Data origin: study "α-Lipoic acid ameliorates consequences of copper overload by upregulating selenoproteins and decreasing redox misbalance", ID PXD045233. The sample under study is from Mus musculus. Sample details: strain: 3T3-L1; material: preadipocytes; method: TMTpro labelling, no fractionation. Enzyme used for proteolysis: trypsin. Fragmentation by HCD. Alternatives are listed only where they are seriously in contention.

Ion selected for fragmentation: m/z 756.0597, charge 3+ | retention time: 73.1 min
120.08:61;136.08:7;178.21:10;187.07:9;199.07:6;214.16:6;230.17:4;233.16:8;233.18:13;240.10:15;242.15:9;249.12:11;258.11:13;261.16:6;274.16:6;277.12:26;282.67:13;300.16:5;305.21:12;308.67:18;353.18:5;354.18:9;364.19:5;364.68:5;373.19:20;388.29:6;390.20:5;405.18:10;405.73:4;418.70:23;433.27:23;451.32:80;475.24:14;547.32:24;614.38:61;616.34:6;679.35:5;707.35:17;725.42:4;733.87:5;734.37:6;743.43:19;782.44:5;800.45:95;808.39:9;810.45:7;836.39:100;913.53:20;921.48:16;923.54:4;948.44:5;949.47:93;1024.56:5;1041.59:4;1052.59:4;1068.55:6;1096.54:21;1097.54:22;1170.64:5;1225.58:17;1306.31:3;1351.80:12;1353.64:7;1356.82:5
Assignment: [TMTpro]-QNC[Carbamidomethyl]ELFEQLGEYK[TMTpro]
Confidence: 0.99
Mods: a TMTpro tag on the N-terminus, carbamidomethylation on C3 and a TMTpro tag on K13; Matched intensity: 80%; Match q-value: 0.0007; Protein match: Albumin (ALB, P02768); Organism: Homo sapiens; Observed mass: 2265.157 Da
Fragment matches: [(120.08, "Imm-F"), (136.08, "Imm-Y"), (187.07, "int. GE"), (214.16, "int. QL-CO"), (233.16, "int. LF-CO"), (240.10, "int. EQ-H2O"), (242.15, "int. QL"), (249.12, "int. FE-CO"), (258.11, "int. EQ"), (261.16, "int. LF"), (277.12, "int. FE"), (300.16, "int. LGE"), (305.21, "cleaved tag"), (390.20, "int. ELF"), (405.18, "int. FEQ"), (433.27, "b1"), (451.32, "y1"), (547.32, "b2"), (614.38, "y2"), (679.35, "a3"), (707.35, "b3"), (725.42, "y3-H2O"), (743.43, "y3"), (782.44, "y4-H2O"), (800.45, "y4"), (808.39, "a4"), (836.39, "b4"), (913.53, "y5"), (921.48, "a5"), (949.47, "b5"), (1024.56, "y6-NH3"), (1041.59, "y6"), (1068.55, "a6"), (1096.54, "b6"), (1097.54, "b6 iso1"), (1170.64, "y7"), (1225.58, "b7"), (1353.64, "b8")]